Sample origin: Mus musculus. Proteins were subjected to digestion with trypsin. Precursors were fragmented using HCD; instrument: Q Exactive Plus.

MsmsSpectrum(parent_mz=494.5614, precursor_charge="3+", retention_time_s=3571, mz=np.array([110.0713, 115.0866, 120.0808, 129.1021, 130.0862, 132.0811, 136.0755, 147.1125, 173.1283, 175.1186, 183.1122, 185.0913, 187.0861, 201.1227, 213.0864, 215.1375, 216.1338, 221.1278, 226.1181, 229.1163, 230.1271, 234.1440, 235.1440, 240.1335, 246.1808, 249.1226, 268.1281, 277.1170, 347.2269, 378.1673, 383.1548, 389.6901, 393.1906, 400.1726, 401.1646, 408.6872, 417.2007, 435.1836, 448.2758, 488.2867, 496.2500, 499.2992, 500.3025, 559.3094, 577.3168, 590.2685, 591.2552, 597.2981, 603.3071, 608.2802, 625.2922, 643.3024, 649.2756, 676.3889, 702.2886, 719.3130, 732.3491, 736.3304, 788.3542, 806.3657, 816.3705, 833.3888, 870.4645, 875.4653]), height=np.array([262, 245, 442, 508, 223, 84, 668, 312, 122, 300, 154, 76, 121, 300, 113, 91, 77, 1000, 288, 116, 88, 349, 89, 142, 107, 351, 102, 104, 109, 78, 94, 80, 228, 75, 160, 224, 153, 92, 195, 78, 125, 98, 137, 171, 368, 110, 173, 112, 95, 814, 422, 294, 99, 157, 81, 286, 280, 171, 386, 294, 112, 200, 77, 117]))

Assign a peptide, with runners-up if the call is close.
{"TFEGVDPQNTSMR": "very strong, 99%"}

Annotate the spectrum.
120.0808 → F immonium
175.1186 → y1
221.1278 → a2
249.1226 → b2
378.1673 → b3
393.1906 → y3
401.1646 → internal EGVD
408.6872 → y7-NH3++
417.2007 → y7++
435.1836 → b4
590.2685 → y5-H2O
591.2552 → y5-NH3
608.2802 → y5
649.2756 → b6
719.3130 → y6-NH3
736.3304 → y6
816.3705 → y7-NH3
833.3888 → y7
Apparently also in the isolation window: EIRDEYVETLSK (3+, m/z 494.59): y1 147.1125, y2 234.1440, y3 347.2269, y4 448.2758, y5 577.3168, b5 643.3024, y6 676.3889, b6 806.3657